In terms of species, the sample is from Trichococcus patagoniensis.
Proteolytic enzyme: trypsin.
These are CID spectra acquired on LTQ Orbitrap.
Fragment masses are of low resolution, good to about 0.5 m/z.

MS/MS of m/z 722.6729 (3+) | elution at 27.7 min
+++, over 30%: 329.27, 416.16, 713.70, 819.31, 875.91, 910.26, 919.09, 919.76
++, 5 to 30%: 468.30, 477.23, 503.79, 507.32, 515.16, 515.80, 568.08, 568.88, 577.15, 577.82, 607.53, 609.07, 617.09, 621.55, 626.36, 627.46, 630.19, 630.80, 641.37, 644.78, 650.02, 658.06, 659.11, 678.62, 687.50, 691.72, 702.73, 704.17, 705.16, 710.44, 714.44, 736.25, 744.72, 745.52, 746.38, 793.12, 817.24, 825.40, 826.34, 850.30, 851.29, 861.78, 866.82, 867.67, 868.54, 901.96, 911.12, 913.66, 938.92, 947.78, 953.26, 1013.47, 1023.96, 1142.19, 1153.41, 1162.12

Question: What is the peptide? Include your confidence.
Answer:
* MRYSISNTAEYGDYVSGPR - confident

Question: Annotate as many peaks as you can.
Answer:
| m/z | ion |
|---|---|
| 329.27 | y3 |
| 416.16 | y4 |
| 477.23 | b8^2 |
| 507.32 | y9^2 |
| 515.16 | y5 |
| 577.15 | b10^2 |
| 607.53 | y11^2 |
| 658.06 | y12^2 |
| 687.50 | b12^2 |
| 744.72 | b13^2 |
| 826.34 | b14^2 |
| 850.30 | y8 |
| 851.29 | y8 M+1 |
| 875.91 | b15^2 |
| 910.26 | b16-H2O^2 |
| 919.09 | b16^2 |
| 947.78 | b17^2 |
| 953.26 | b8 |
| 1013.47 | y9 |
| 1153.41 | b10 |

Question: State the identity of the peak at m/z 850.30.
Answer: At m/z 850.30 the ion is y8, which denotes the last 8 residues (GDYVSGPR), charge 1+.

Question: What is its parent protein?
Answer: Ketol-acid reductoisomerase (NADP(+)) (ilvC, A0A2T5IKW6), residues 246 to 264.